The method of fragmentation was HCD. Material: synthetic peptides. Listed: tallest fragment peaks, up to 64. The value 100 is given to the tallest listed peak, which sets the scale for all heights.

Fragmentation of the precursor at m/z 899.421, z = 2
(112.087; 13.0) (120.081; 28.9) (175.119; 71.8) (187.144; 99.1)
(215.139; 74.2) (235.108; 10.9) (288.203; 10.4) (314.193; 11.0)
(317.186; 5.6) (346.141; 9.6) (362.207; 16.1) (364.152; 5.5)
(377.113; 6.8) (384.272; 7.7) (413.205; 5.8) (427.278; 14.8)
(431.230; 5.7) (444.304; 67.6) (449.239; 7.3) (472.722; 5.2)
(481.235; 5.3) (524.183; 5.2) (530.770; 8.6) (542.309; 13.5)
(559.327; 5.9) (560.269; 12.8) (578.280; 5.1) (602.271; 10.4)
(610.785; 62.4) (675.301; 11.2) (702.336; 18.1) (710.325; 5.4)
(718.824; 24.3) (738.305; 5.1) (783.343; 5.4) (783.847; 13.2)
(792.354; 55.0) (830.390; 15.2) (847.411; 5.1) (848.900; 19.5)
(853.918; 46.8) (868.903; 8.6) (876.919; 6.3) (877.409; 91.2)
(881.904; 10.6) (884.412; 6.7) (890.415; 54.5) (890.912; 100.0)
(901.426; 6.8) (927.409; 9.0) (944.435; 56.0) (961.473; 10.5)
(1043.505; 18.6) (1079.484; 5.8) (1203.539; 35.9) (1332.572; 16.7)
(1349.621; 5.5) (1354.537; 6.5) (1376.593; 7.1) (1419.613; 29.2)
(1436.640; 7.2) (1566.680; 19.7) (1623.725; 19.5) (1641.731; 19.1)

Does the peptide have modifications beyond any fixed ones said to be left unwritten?
Yes, it is modified: carbamidomethylation on C6 and carbamidomethylation on C10.

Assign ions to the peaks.
imm R-NH3: 112.087
imm F: 120.081
y1: 175.119
a2: 187.144
b2: 215.139
int FS: 235.108
y2-NH3: 314.193
int FSE-H2O: 346.141
b3: 362.207
int FSE: 364.152
int SEC[Carbamidomethyl]: 377.113
y3-NH3: 427.278
b4-H2O: 431.230
y3: 444.304
b4: 449.239
y7-NH3++: 472.722
y7++: 481.235
int FSEC[Carbamidomethyl]: 524.183
y8++: 530.770
y4-NH3: 542.309
y4: 559.327
b5-H2O: 560.269
b5: 578.280
y9-NH3++: 602.271
y9++: 610.785
y10++: 675.301
y5-NH3: 702.336
y11++: 718.824
b6: 738.305
y12-H2O++: 783.343
y12-NH3++: 783.847
y12++: 792.354
y6-NH3: 830.390
y6: 847.411
y13++: 848.900
precursor-H2O++: 890.415
precursor-NH3++: 890.912
y7-NH3: 944.435
y7: 961.473
y8-NH3: 1043.505
b9: 1079.484
y9-NH3: 1203.539
y10-NH3: 1332.572
y10: 1349.621
b11: 1354.537
y11-NH3: 1419.613
y11: 1436.640
y12-NH3: 1566.680
b13: 1623.725

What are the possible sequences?
TLFSEC[Carbamidomethyl]VNQC[Carbamidomethyl]DIRR (confident, 99%)

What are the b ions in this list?
b2, b3, b4, b5, b6, b9, b11 and b13.